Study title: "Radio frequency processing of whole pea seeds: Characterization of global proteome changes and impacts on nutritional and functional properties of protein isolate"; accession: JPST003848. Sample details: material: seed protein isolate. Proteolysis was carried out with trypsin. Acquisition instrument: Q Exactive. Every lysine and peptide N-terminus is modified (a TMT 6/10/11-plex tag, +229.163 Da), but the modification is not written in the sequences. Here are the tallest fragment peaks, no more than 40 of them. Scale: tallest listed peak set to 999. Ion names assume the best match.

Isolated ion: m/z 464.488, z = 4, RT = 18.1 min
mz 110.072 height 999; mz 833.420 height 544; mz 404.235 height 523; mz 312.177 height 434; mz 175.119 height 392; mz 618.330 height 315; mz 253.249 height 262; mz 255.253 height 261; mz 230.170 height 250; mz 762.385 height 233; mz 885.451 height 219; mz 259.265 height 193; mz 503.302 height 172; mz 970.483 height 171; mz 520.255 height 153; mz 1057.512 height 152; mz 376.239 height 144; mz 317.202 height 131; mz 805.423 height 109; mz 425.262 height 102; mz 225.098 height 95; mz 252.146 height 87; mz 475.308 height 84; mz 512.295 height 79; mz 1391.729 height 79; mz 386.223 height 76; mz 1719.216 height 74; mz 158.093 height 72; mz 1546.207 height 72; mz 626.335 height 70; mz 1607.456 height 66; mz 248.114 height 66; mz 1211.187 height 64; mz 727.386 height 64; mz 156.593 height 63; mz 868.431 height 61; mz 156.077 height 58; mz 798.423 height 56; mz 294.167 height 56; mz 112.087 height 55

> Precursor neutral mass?
1853.923 Da, obtained as 4 × (m/z − 1.00728).

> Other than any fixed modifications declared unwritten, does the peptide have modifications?
Modifications to report: none.

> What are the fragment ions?
175.119 = y(1); 312.177 = y(2); 156.593 = y(2)^2; 425.262 = y(3); 512.295 = y(4); 626.335 = y(5); 727.386 = y(6); 798.423 = y(7); 885.451 = y(8); 317.202 = b(1); 404.235 = b(2); 503.302 = b(3); 618.330 = b(4); 762.385 = b(6); 833.420 = b(7); 970.483 = b(8); 1057.512 = b(9); 158.093 = y(1)-NH3; 294.167 = y(2)-H2O; 868.431 = y(8)-NH3; 386.223 = b(2)-H2O; 520.255 = b(9)-H2O^2; 376.239 = a(2); 475.308 = a(3); 805.423 = a(7); 225.098 = int(HS); 110.072 = imm. H; 112.087 = imm. R-NH3; 230.170 = cleaved tag

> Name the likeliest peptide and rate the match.
SSVDSGAHSATNSLHR, secure

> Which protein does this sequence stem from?
acylaminoacyl-peptidase (KIW84_063256, A0A9D5A9E3, Pisum sativum), residues 388 to 403.